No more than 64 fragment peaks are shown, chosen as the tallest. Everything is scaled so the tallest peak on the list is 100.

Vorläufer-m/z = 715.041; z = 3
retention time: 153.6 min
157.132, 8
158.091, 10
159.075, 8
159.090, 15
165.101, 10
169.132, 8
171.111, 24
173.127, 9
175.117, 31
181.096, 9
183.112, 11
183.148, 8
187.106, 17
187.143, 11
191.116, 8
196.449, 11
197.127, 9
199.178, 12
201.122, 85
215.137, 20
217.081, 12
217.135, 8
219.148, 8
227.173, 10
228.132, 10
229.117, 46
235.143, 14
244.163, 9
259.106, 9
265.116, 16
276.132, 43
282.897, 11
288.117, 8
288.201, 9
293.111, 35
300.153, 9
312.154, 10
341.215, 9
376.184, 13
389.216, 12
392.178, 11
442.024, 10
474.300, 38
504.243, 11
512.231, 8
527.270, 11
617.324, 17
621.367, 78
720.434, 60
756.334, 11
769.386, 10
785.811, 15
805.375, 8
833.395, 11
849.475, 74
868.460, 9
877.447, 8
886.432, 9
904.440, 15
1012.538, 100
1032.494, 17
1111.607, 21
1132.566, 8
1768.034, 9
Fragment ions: 158.091 is y1-NH3+; 175.117 is y1+; 187.106 is SV internal; 187.143 is LT-CO internal; 197.127 is LT-H2O internal; 201.122 is a2+; 215.137 is LT internal; 217.081 is TD internal; 228.132 is QV internal; 229.117 is b2+; 265.116 is YE-CO internal; 276.132 is FQ internal; 288.117 is TDA internal; 288.201 is y2+; 293.111 is YE internal; 376.184 is b3+; 389.216 is IFQ internal; 392.178 is VYE internal; 474.300 is y4+; 504.243 is b4+; 617.324 is b5+; 621.367 is y5+; 720.434 is y6+; 833.395 is b7+; 849.475 is y7+; 904.440 is b8+; 1012.538 is y8+; 1032.494 is b9+; 1111.607 is y9+
Call: DIFQLTDAQVYEVFSVIR
Conf.: high, 99%
Mods: none | Molecular formula: C99H151N23O30 | Share of listed intensity explained: 70% | Backbone bonds with an ion: 14 of 17 | Neutral mass: 2142.101 Da | Order taken from the database: D1-I2, T6-D7, S15-V16

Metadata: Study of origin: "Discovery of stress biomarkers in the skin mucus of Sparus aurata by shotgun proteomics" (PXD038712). Sample origin: Sparus aurata. Enzyme used for proteolysis: trypsin. Instrument = Q Exactive.